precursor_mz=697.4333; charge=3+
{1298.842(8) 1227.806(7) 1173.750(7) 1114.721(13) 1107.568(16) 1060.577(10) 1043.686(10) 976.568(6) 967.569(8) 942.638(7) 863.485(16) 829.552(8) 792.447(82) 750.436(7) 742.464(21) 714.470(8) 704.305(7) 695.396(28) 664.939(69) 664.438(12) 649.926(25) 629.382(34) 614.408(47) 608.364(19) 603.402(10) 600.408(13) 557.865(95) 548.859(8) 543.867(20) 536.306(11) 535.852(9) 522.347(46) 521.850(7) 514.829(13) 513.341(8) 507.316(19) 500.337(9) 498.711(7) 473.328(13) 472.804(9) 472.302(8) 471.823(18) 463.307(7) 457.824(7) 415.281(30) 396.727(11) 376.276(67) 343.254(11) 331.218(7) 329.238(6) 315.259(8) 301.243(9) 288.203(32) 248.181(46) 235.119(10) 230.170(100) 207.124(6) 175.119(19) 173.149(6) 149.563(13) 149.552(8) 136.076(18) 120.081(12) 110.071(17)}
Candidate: no confident match
Precursor neutral mass: 2089.278 Da

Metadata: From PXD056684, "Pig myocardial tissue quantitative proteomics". The origin of the sample is Sus scrofa domesticus. Myocardial proteins were digested with trypsin on 30K filters and labelled with TMT10plex. Peptides were separated on a 50 cm C18 nano-column with a 300 min gradient and analysed on an Orbitrap Fusion by DDA with HCD fragmentation. Conditions of this sample: strain: Large White; material: myocardial tissue. Digested with trypsin. Peptides were fragmented with HCD and the spectra were recorded on Orbitrap Fusion.